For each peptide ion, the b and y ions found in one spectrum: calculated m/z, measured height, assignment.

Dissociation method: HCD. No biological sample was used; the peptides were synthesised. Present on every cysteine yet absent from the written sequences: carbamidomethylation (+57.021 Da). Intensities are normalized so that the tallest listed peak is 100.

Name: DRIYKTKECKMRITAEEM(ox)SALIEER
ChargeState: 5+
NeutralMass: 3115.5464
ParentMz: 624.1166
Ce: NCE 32
          mz           RA          Ion
     175.119           27           y1
     273.648            8       y4(2+)
     304.162           35           y2
     330.190            6       y5(2+)
     433.204           54           y3
     453.264            3       b7(2+)
     517.785            6       b8(2+)
     546.288           95           y4
     555.282            8      y14(3+)
     597.800            5       b9(2+)
     608.659            3      b14(3+)
     632.338           13      b15(3+)
     659.372          100           y5
     661.848            5      b10(2+)
     675.352           46      b16(3+)
     718.366           76      b17(3+)
     730.409           14           y6
     767.378           33      b18(3+)
     796.389           21      b19(3+)
     805.419            8      b12(2+)
     814.399           13      y20(3+)
     817.441           13           y7
     820.068            8      b20(3+)
     948.003            3      b15(2+)
    1012.524            6      b16(2+)
    1077.046            6      b17(2+)
$$$$

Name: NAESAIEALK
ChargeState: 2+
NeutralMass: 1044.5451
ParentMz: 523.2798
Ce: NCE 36
          mz           RA          Ion
     147.113           39           y1
     186.087           94           b2
     260.197           34           y2
     287.184            1       y5(2+)
     315.130           38           b3
     331.234           61           y3
     402.162            1           b4
     460.277           64           y4
     573.361           45           y5
     644.398           33           y6
     731.430          100           y7
     860.472           61           y8
     931.509           11           y9
$$$$

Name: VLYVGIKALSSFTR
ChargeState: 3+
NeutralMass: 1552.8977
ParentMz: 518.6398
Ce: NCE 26
          mz           RA          Ion
     213.160           19           b2
     376.223            5           b3
     423.235            1           y3
     455.261            4       y8(2+)
     510.267            2           y4
     511.803            1       y9(2+)
     540.314           24      y10(2+)
     589.848           24      y11(2+)
     597.299            6           y5
     671.380          100      y12(2+)
     710.383            2           y6
     727.922           17      y13(2+)
     781.420            4           y7
     909.515            2           y8
$$$$

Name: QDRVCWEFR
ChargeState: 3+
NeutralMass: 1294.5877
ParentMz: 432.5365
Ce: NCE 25
          mz           RA          Ion
     175.119           13           y1
     200.601            1       b3(2+)
     250.135            3       b4(2+)
     319.158            6       y4(2+)
     322.187          100           y2
     330.150            4       b5(2+)
     399.174            9       y5(2+)
     400.194            4           b3
     451.230           99           y3
     499.262           27           b4
     526.758           19       y7(2+)
     561.245            1       b8(2+)
     584.272           49       y8(2+)
     637.309           79           y4
     659.293           11           b5
     797.340           13           y5
     845.372            2           b6
     896.408            2           y6
$$$$

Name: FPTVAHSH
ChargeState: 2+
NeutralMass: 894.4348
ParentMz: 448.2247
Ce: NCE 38
          mz           RA          Ion
     156.077          100           y1
     226.106            2       y4(2+)
     243.109           46           y2
     245.128           18           b2
     275.640            2       y5(2+)
     326.164            6       y6(2+)
     346.176            7           b3
     374.690           92       y7(2+)
     380.168           29           y3
     451.205           56           y4
     550.273           40           y5
     651.321           74           y6
     748.374           18           y7
$$$$

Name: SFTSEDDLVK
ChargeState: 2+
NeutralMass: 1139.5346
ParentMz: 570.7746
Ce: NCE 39
          mz           RA          Ion
     147.113           91           y1
     235.108          100           b2
     246.181           72           y2
     336.155           16           b3
     359.265           43           y3
     474.292           40           y4
     589.319           44           y5
     718.362           35           y6
     805.394           87           y7
     906.441           80           y8
$$$$

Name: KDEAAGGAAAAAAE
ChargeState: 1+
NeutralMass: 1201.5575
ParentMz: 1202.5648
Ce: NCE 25
          mz           RA          Ion
     244.129            1           b2
     432.209            1           y5
     444.209            2           b4
     503.246            2           y6
     515.246           13           b5
     572.267            8           b6
     629.289           11           b7
     631.305            1           y8
     688.326            9           y9
     700.326           38           b8
     759.363            6          y10
     771.363           53           b9
     830.400            3          y11
     842.400           73          b10
     913.437           91          b11
     959.443            4          y12
     984.474          100          b12
    1055.512           89          b13
    1074.470            2          y13
$$$$

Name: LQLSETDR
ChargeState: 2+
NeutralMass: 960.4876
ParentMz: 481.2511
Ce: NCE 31
          mz           RA          Ion
     175.119           13           y1
     242.150           42           b2
     290.146            1           y2
     355.234            3           b3
     391.194            8           y3
     520.236            6           y4
     607.268           43           y5
     720.352          100           y6
     848.411           10           y7
$$$$

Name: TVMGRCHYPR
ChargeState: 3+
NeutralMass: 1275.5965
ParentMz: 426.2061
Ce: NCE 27
          mz           RA          Ion
     175.119            3           y1
     201.123            9           b2
     272.172            3           y2
     435.235            2           y3
     473.227           13       y7(2+)
     538.747          100       y8(2+)
     588.282           12       y9(2+)
$$$$

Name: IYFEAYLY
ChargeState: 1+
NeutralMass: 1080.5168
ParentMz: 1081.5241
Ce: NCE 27
          mz           RA          Ion
     277.155           72           b2
     295.165           17           y2
     424.223           28           b3
     553.266           34           b4
     624.303           97           b5
     658.308           13           y5
     787.366          100           b6
     900.450           15           b7
$$$$

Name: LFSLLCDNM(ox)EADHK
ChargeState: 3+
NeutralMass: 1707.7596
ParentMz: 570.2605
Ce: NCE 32
          mz           RA          Ion
     147.113           19           y1
     261.160           72           b2
     284.172           83           y2
     348.192           38           b3
     373.661            2       y6(2+)
     399.199           25           y3
     430.682            6       y7(2+)
     461.276            8           b4
     470.236           31           y4
     488.195            5       y8(2+)
     568.211           89       y9(2+)
     599.278           31           y5
     624.753          100      y10(2+)
     681.295           25      y11(2+)
     724.811           64      y12(2+)
     746.314           19           y6
     798.345           14      y13(2+)
     860.357           39           y7
     975.384           69           y8
    1135.414           93           y9
    1248.498           36          y10
$$$$

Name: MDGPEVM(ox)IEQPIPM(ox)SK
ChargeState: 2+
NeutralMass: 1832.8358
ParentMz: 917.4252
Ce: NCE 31
          mz           RA          Ion
     147.113            2           y1
     234.145            6           y2
     247.075            1           b2
     304.096            1           b3
     381.180            2           y3
     478.233          100           y4
     530.192            2           b5
     629.260            5           b6
     688.370           24           y6
     765.881            2      y13(2+)
     776.295            7           b7
     816.428            4           y7
     889.379            2           b8
     945.471           13           y8
    1018.422            2           b9
    1058.555           11           y9
    1146.481            5          b10
    1205.590           13          y10
    1304.659            5          y11
    1356.617            2          b12
$$$$

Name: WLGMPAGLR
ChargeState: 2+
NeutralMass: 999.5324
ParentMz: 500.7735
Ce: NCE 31
          mz           RA          Ion
     175.119            7           y1
     257.161            2       y5(2+)
     288.203            1           y2
     300.171           13           b2
     357.192           19           b3
     416.262            2           y4
     488.233            2           b4
     513.314           47           y5
     644.355            6           y6
     701.376          100           y7
     814.460           17           y8
$$$$